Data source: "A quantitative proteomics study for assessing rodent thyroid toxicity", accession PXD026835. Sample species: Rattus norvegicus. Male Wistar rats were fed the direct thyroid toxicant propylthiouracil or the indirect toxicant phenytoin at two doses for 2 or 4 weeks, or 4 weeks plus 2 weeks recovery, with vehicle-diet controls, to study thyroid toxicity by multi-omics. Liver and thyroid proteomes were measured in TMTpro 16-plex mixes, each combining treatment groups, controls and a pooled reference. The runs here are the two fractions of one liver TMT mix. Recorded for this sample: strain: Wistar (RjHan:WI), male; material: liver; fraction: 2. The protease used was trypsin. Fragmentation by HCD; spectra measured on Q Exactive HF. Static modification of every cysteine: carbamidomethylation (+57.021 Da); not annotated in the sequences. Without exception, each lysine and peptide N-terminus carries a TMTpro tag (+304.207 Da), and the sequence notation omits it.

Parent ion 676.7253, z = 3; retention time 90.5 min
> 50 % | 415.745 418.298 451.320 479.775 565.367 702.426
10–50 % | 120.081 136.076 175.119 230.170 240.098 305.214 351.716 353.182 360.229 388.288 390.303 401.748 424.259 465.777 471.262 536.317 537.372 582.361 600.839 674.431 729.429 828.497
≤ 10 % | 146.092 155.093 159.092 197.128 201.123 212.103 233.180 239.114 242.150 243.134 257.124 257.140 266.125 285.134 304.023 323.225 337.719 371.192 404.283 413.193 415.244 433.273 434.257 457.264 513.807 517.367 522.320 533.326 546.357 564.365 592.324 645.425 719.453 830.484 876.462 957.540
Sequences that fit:
* IFHQQLEVFMK	high
Mods: only the fixed ones; Chemical formula: C83[13C]14H152N18[15N]4O22S; Error: +0.9 ppm; Matched intensity: 70%; Cleavages seen: 10 of 10
Annotation:
120.081 immonium F
242.150 int. QL
243.134 int. LE
257.124 int. QQ
257.140 int. FH-CO
266.125 int. HQ
285.134 int. FH
305.214 intact tag
351.716 b3 2+
353.182 int. QLE-H2O
371.192 int. QLE
390.303 a1
413.193 int. FHQ
415.745 b4 2+
418.298 b1
451.320 y1
471.262 b5-NH3 2+
479.775 b5 2+
536.317 b6 2+
537.372 a2
565.367 b2
582.361 y2
592.324 b7-NH3 2+
600.839 b7 2+
674.431 a3
702.426 b3
729.429 y3
828.497 y4
830.484 b4
957.540 y5